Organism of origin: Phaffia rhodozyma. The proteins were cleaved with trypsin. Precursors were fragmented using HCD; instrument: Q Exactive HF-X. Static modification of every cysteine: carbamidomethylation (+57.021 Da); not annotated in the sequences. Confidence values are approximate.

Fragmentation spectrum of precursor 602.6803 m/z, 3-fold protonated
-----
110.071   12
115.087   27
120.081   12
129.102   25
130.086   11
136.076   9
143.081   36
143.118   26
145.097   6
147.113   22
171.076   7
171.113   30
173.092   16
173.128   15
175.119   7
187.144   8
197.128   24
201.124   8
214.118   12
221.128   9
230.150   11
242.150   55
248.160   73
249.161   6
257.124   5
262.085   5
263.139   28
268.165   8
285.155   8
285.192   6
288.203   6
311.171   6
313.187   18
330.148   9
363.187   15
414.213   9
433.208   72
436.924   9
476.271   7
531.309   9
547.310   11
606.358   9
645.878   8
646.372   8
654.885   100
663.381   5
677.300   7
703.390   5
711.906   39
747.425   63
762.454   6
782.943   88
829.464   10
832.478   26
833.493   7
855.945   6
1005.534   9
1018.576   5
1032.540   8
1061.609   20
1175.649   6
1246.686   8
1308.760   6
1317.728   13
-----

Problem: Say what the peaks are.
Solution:
147.113,y1
248.160,y2
363.187,y3
476.271,y4
547.310,y5
606.358,y12^2+
1308.760,y13
654.885,y13^2+
711.906,y14^2+
747.425,y15^2+
782.943,y16^2+
832.478,y17^2+
143.081,b2
242.150,b3
313.187,b4
129.102,y1-H2O
130.086,y1-NH3
230.150,y2-H2O
173.092,y3-H2O^2+
645.878,y13-H2O^2+
646.372,y13-NH3^2+
703.390,y14-NH3^2+
115.087,a2
285.192,a4
143.118,AV-CO internal
171.113,AV internal
257.124,AAN internal

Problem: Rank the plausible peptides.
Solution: {"AAVAANPGGRPLAIALDTK": "99%"}

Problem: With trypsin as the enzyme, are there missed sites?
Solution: Count: 0.

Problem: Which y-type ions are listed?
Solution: y1, y2, y3, y4, y5, y12, y13, y14, y15, y16 and y17.